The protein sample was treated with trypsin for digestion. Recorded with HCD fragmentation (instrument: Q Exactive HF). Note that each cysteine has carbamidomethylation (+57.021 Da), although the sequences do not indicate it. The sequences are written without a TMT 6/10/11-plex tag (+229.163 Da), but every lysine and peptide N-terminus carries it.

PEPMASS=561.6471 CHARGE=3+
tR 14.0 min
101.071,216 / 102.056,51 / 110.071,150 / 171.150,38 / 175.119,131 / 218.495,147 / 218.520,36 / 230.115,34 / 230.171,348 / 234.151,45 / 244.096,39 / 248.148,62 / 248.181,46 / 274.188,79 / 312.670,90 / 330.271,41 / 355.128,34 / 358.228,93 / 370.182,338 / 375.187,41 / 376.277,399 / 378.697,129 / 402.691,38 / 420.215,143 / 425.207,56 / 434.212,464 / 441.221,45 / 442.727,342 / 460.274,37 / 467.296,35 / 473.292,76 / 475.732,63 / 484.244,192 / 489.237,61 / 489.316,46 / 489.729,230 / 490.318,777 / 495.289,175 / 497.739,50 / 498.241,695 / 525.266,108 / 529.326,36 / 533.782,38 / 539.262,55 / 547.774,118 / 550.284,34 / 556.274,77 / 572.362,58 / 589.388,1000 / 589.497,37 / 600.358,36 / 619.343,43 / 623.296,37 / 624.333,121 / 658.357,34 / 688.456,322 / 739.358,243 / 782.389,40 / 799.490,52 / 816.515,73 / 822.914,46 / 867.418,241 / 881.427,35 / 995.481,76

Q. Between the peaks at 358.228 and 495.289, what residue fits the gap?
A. The interval measures 137.061 and matches histidine (H), residue mass 137.059.

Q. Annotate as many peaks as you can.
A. 376.28 = y1 +K, 490.32 = y2 +N, 589.39 = y3 +V, 688.46 = y4 +V, 816.52 = y5 +Q, 358.23 = b1 +Q, 495.29 = b2 +H, 248.15 = b2^2, 624.33 = b3 +E, 312.67 = b3^2, 739.36 = b4 +D, 370.18 = b4^2, 867.42 = b5 +Q, 434.21 = b5^2, 995.48 = b6 +Q, 498.24 = b6^2, 547.77 = b7^2 +V, 473.29 = y2-NH3, 572.36 = y3-NH3, 799.49 = y5-NH3, 425.21 = b5-H2O^2, 489.24 = b6-H2O^2, 489.73 = b6-NH3^2, 539.26 = b7-NH3^2, 467.30 = a2, 101.07 = immonium Q, 102.06 = immonium E, 110.07 = immonium H, 230.17 = cleaved tag

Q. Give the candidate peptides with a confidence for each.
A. QHEDQQVVNK (99%)

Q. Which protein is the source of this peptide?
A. Erbin (Erbin, A0A8I6AE43), residues 520 to 529 (not unique: other genes encoding it, 1).

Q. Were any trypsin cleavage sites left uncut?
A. Missed cleavages: none.

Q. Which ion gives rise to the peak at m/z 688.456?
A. The ion y4 gives the peak at m/z 688.456; it corresponds to the last 4 residues (VVNK), charge 1+.